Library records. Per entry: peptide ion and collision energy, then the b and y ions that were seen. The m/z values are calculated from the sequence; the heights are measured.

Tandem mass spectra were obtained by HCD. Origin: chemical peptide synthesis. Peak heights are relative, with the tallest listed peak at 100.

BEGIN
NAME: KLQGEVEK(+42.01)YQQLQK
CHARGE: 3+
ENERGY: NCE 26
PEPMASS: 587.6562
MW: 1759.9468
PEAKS
147.113 ... 37 y1
242.186 ... 5 b2
275.171 ... 17 y2
322.690 ... 5 y5^2+
370.245 ... 6 b3
388.255 ... 15 y3
404.222 ... 16 y6^2+
477.766 ... 33 b8^2+
489.274 ... 20 y7^2+
516.314 ... 25 y4
556.309 ... 29 b5
623.327 ... 8 b10^2+
644.373 ... 46 y5
655.377 ... 29 b6
687.357 ... 19 b11^2+
743.899 ... 22 b12^2+
784.420 ... 37 b7
807.436 ... 100 y6
954.525 ... 44 b8
977.541 ... 14 y7
1117.589 ... 17 b9
1245.647 ... 6 b10
END

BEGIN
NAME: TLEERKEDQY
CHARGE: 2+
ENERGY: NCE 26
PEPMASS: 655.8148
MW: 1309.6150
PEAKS
215.139 ... 75 b2
310.140 ... 50 y2
501.249 ... 50 b8^2+
548.749 ... 50 y8^2+
565.278 ... 100 b9^2+
605.291 ... 25 y9^2+
1001.490 ... 75 b8
1096.491 ... 50 y8
END

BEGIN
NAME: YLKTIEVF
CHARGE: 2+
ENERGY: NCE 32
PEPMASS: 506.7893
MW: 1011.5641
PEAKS
166.086 ... 100 y1
265.155 ... 17 y2
277.155 ... 6 b2
374.716 ... 2 b6^2+
405.250 ... 5 b3
506.297 ... 14 b4
619.381 ... 7 b5
736.424 ... 11 y6
748.424 ... 40 b6
847.492 ... 11 b7
849.508 ... 2 y7
END

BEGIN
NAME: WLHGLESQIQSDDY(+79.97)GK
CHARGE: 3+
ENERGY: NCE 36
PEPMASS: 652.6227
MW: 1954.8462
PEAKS
147.113 ... 36 y1
204.134 ... 31 y2
412.208 ... 15 b7^2+
437.230 ... 31 b3
447.164 ... 56 y3
476.238 ... 5 b8^2+
494.251 ... 10 b4
562.191 ... 44 y4
607.335 ... 19 b5
677.218 ... 36 y5
736.378 ... 38 b6
764.250 ... 100 y6
823.410 ... 21 b7
951.468 ... 56 b8
1005.392 ... 17 y8
1064.552 ... 5 b9
END

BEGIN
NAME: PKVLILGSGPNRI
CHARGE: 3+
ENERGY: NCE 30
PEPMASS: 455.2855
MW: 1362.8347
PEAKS
132.102 ... 2 y1
226.155 ... 10 b2
250.153 ... 38 y4^2+
276.199 ... 6 b5^2+
278.664 ... 23 y5^2+
288.203 ... 2 y2
322.180 ... 10 y6^2+
325.223 ... 7 b3
350.690 ... 2 y7^2+
402.246 ... 12 y3
407.233 ... 1 y8^2+
438.307 ... 18 b4
499.299 ... 54 y4
551.392 ... 49 b5
556.320 ... 51 y5
643.352 ... 34 y6
664.476 ... 8 b6
700.374 ... 100 y7
721.497 ... 5 b7
808.529 ... 2 b8
813.458 ... 11 y8
END

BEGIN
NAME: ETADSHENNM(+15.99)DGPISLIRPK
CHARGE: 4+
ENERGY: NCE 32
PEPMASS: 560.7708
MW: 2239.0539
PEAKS
147.113 ... 2 y1
231.098 ... 5 b2
244.166 ... 8 y2
257.179 ... 2 y4^2+
308.539 ... 2 y8^3+
313.721 ... 5 y5^2+
357.237 ... 11 y6^2+
400.267 ... 15 y3
413.779 ... 2 y7^2+
414.901 ... 2 y11^3+
452.915 ... 1 y12^3+
462.305 ... 19 y8^2+
490.816 ... 26 y9^2+
513.351 ... 46 y4
548.330 ... 17 y10^2+
573.212 ... 1 b10^2+
608.640 ... 4 y16^3+
621.847 ... 6 y11^2+
626.435 ... 28 y5
646.983 ... 3 y17^3+
670.662 ... 6 y18^3+
678.869 ... 2 y12^2+
713.467 ... 100 y6
735.890 ... 2 y13^2+
800.412 ... 2 y14^2+
826.551 ... 14 y7
923.604 ... 12 y8
980.625 ... 4 y9
1095.652 ... 2 y10
END

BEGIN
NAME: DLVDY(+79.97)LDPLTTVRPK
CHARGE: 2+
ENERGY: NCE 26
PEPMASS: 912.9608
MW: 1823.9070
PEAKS
229.118 ... 12 b2
244.166 ... 13 y2
400.267 ... 22 y3
443.214 ... 6 b4
499.335 ... 3 y4
600.383 ... 23 y5
686.243 ... 28 b5
691.858 ... 6 y11^2+
701.430 ... 11 y6
749.371 ... 19 y12^2+
798.905 ... 18 y13^2+
855.447 ... 5 y14^2+
911.567 ... 100 y8
914.354 ... 31 b7
1026.594 ... 27 y9
1139.678 ... 6 y10
1225.539 ... 4 b10
1497.735 ... 5 y12
1581.756 ... 5 b13
END

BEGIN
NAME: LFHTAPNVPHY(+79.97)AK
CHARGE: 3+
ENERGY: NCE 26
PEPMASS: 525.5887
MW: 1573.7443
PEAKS
147.113 ... 3 y1
261.160 ... 6 b2
299.623 ... 4 y4^2+
334.182 ... 4 b6^2+
348.149 ... 81 y5^2+
391.203 ... 15 b7^2+
397.683 ... 6 y6^2+
398.219 ... 21 b3
440.737 ... 6 b8^2+
461.180 ... 8 y3
499.266 ... 8 b4
503.231 ... 49 y8^2+
538.750 ... 17 y9^2+
570.303 ... 17 b5
589.274 ... 24 y10^2+
598.238 ... 13 y4
657.803 ... 36 y11^2+
695.291 ... 100 y5
714.827 ... 4 b12^2+
781.399 ... 42 b7
880.468 ... 18 b8
908.403 ... 3 y7
1005.455 ... 6 y8
1076.492 ... 1 y9
END

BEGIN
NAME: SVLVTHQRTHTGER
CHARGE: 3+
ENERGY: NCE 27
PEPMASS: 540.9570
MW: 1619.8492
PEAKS
175.119 ... 2 y1
187.108 ... 17 b2
300.192 ... 12 b3
399.260 ... 2 b4
428.723 ... 2 y7^2+
462.231 ... 2 y4
492.752 ... 6 y8^2+
561.282 ... 14 y9^2+
611.805 ... 50 y10^2+
661.340 ... 48 y11^2+
717.882 ... 100 y12^2+
723.876 ... 2 b13^2+
END